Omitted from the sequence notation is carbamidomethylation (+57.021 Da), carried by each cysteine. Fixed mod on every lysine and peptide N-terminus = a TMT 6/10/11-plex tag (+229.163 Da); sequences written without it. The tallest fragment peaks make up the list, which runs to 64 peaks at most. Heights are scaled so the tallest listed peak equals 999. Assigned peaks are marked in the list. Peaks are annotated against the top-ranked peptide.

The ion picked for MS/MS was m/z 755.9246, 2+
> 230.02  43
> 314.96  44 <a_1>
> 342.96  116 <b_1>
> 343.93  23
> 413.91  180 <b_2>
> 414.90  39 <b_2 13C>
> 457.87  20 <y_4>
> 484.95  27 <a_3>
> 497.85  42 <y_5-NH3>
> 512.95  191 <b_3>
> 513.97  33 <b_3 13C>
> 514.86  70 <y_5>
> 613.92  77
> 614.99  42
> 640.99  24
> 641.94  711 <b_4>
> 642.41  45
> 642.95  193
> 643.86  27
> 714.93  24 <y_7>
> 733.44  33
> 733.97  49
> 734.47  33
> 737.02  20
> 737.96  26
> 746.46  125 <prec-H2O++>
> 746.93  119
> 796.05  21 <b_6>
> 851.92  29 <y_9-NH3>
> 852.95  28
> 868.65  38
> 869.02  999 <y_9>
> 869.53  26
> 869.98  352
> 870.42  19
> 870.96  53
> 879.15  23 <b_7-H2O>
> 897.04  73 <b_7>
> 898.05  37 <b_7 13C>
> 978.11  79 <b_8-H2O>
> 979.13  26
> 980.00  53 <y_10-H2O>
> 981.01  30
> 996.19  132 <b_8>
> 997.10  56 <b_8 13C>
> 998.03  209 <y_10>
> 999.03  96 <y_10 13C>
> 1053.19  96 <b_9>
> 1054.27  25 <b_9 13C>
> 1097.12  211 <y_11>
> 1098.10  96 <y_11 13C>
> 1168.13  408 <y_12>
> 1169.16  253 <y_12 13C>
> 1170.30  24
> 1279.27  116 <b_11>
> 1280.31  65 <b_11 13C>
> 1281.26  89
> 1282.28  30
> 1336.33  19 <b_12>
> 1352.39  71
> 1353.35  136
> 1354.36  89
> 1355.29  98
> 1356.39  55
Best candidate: IAVQ[Deamidated]PGTVGPQ[Deamidated]GR, probability 95%
Molecular formula: C63[13C]4H112N17[15N]O21; Calculated mass: 1509.8354 Da; Precursor error: -0.5 ppm; Cleavages seen: 10 of 12; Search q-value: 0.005; Source protein: Collagen alpha-2(IV) chain (COL4A2, P08572); Residues: 1397-1409; Organism: Homo sapiens

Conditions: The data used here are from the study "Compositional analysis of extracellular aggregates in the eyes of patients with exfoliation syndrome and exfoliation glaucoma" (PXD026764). Biological source: Homo sapiens. Sample details: material: lens capsule; fraction: 17% acetonitrile elution step. Protease: trypsin. Tandem mass spectra were obtained on Orbitrap Fusion by means of CID fragmentation. Expect fragment mass errors of up to 0.5 m/z.